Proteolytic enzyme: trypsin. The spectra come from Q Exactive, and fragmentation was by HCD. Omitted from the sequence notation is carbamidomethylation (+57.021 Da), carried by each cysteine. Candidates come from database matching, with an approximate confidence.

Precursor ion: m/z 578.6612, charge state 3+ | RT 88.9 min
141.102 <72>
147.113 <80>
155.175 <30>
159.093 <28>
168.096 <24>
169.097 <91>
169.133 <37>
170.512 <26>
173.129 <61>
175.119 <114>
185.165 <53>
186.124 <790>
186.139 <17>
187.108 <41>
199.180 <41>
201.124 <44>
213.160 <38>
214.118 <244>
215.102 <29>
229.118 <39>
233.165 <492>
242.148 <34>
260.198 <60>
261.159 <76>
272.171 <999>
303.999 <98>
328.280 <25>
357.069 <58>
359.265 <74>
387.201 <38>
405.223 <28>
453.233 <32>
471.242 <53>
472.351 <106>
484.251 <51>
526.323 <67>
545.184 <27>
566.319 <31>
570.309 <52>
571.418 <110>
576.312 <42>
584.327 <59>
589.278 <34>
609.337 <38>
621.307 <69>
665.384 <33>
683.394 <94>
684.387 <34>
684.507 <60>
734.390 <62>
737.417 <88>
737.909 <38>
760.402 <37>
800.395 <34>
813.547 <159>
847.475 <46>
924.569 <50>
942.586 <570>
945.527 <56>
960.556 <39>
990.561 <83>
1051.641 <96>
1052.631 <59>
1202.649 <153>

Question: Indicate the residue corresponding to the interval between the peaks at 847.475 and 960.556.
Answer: The gap equals 113.081 and corresponds to leucine or isoleucine (L/I), which has a residue mass of 113.084.

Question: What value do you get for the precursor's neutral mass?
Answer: 1732.962 Da, found by subtracting 1.00728 from the m/z and multiplying the difference by 3.

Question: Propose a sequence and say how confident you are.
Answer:
* FIGSIQQLIIHPDPR | almost certain

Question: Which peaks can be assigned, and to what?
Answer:
y1	175.12
a2	233.17
b2	261.16
y2	272.17
y3	387.20
y4	484.25
y5	621.31
y11^2	665.38
y6	734.39
y13^2	737.42
y7	847.48
y8	960.56
Looks chimeric with: NVEELVIVLK (2+, m/z 578.35): y1 147.11, b2 214.12, y2 260.20, y3 359.27, y4 472.35, y5 571.42, y7 813.55, y8 942.59